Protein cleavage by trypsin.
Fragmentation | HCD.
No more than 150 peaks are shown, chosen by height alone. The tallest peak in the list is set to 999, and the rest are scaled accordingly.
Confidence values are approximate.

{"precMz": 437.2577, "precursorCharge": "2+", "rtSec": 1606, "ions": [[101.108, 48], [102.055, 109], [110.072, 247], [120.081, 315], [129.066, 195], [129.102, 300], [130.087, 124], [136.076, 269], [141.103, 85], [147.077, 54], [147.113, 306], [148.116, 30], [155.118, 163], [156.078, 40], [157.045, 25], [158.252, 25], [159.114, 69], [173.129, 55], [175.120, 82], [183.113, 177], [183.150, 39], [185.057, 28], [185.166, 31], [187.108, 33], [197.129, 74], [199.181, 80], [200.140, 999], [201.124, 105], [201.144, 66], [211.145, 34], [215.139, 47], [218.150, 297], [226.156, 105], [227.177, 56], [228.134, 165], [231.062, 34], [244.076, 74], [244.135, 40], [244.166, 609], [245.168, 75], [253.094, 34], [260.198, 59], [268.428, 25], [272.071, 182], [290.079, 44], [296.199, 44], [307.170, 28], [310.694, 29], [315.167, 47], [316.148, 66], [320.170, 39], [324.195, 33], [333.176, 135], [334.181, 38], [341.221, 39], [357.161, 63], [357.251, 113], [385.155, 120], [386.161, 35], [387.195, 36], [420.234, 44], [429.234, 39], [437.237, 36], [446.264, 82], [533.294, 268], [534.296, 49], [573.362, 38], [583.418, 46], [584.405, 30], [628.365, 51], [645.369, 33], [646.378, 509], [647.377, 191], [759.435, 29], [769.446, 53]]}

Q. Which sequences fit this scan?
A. NILSLDAK
P(correct): 0.99

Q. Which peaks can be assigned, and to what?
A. {"101.108": "imm K", "129.102": "y1-18", "130.087": "y1-17", "147.113": "y1", "148.116": "y1 iso1", "199.181": "int. IL-28", "200.140": "a2", "201.124": "y2-17", "201.144": "a2 iso1", "218.150": "y2", "227.177": "int. IL", "228.134": "b2", "315.167": "y3-18", "316.148": "y3-17", "324.195": "b3-17", "333.176": "y3", "334.181": "y3 iso1", "341.221": "b3", "429.234": "y4-17", "446.264": "y4", "533.294": "y5", "534.296": "y5 iso1", "628.365": "y6-18", "646.378": "y6", "647.377": "y6 iso1"}